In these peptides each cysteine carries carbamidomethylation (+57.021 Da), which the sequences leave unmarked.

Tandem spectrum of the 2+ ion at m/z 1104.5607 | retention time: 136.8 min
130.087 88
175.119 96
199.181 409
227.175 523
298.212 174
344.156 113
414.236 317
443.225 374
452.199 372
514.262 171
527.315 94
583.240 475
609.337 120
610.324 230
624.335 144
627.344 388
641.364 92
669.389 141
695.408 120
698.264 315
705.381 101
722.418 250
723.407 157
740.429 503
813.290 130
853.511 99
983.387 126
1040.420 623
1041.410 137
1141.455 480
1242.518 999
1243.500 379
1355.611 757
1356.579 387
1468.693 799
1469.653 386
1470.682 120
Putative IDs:
1. ILATGANVILTTGGIDDM[+31.9898]CLK, probability 40%
2. none of these, probability 60%
Fragment matches:
y1-NH3	130.087
a2	199.181
b2	227.175
b3	298.212
int(TGAN)	344.156
b6	527.315
b7-NH3	624.335
b7	641.364
b8-H2O	722.418
b8-NH3	723.407
b8	740.429
b9	853.511
y9	1040.420
y11	1242.518
y12	1355.611
y13	1468.693

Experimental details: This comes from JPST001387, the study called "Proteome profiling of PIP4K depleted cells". The sample derives from Homo sapiens. Recorded for this sample: strain: U2OS; material: cells. Proteolytic enzyme: trypsin. Tandem mass spectra were obtained on Q Exactive.